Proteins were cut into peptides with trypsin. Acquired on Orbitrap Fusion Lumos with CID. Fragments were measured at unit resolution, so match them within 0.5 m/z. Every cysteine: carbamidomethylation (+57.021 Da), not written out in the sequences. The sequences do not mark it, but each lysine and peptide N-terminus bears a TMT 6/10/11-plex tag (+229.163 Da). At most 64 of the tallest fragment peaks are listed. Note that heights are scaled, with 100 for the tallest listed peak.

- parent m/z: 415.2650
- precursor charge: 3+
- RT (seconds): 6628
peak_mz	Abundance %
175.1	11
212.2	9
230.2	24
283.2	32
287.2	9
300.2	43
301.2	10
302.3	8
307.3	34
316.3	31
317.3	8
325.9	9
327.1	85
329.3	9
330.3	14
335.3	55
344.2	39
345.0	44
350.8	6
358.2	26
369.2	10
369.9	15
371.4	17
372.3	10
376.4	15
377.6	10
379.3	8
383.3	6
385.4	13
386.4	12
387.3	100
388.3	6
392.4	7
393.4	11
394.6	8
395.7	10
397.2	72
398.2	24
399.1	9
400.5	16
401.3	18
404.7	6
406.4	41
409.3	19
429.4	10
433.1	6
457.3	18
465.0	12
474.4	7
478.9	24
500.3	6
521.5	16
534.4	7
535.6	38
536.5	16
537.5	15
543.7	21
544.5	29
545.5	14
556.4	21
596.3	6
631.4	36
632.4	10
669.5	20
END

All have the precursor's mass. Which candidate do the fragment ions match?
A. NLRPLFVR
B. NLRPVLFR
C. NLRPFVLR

C, which is NLRPFVLR.

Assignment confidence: very high, 99%
Labelled peaks: {"175.1": "y1", "307.3": "b3²⁺", "316.3": "y5²⁺ or a1", "344.2": "b1", "387.3": "y3", "388.3": "y3+i", "429.4": "b5²⁺ or a2", "457.3": "b2", "478.9": "b6²⁺", "534.4": "y4", "535.6": "b7²⁺", "596.3": "b3-NH3", "631.4": "y5", "632.4": "y5+i"}